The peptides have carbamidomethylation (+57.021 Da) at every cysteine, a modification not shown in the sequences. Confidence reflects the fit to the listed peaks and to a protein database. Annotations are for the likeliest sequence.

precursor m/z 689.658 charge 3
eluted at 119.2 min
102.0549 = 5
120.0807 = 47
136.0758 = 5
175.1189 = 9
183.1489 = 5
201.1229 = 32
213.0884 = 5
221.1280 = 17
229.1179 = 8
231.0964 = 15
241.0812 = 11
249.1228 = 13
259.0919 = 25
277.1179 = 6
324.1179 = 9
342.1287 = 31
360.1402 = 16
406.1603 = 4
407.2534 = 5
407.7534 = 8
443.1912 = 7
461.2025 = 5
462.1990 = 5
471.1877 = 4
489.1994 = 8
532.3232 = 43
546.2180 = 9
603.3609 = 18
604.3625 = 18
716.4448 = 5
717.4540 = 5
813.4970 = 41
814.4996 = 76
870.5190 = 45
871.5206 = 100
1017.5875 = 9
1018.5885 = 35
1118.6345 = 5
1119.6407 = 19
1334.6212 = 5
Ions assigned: y10 (1334.6212), b2 (229.1179), a2 (201.1229), imm(E) (102.0549), imm(F) (120.0807), imm(Y) (136.0758)
Proposed sequence: DIFEEVYETEFKDQFK
Certainty: toss-up, 60%
Next best: something else - toss-up, 40%
Precursor neutral mass: 2065.952 Da
Probably mixed in: EETFGPLAPLFR (2+), giving y1 (175.1189), b2 (259.0919), b3 (360.1402), y4 (532.3232), y5 (603.3609), y6 (716.4448), y7 (813.4970), y8 (870.5190), y9 (1017.5875), y10 (1118.6345)

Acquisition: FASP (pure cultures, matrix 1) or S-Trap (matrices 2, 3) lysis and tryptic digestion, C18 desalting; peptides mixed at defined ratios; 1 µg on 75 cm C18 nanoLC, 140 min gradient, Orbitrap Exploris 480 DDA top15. Digested with trypsin. Acquisition: HCD on Orbitrap Exploris 480.